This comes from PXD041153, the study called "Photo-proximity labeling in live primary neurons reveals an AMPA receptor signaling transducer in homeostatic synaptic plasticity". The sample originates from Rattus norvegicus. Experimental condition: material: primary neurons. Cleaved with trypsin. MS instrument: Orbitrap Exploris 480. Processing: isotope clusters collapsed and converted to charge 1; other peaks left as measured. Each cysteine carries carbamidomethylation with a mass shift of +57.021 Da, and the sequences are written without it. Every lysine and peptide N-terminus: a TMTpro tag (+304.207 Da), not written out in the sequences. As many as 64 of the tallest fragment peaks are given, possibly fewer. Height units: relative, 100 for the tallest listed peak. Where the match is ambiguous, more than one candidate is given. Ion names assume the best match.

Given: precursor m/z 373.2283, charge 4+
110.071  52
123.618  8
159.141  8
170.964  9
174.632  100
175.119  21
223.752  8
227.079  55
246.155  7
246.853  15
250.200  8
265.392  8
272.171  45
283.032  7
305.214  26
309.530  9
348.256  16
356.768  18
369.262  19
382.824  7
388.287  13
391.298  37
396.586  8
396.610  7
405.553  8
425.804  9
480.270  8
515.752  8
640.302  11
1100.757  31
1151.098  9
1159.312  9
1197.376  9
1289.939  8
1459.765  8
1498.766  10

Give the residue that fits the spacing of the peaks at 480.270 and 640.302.
The spacing comes out at 160.032. That corresponds to cysteine (C) with carbamidomethylation, residue mass 160.031.

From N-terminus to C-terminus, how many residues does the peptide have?
Residue count: 7.

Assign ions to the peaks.
imm H (110.07), y1 (175.12), y2 (272.17), intact tag (305.21), b1²⁺ (369.26), b2²⁺ (425.80), y4 (480.27), y5 (640.30)

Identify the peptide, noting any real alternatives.
KLCAHPR
ID confidence: 99%

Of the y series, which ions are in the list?
y1, y2, y4 and y5.

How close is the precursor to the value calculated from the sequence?
The m/z should be 373.2284 in theory, so the error is -0.2 ppm.

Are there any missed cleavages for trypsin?
After K1; 1 in total.

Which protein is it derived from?
Testis expressed 264 (Tex264, A6I2V0), residues 163 to 169.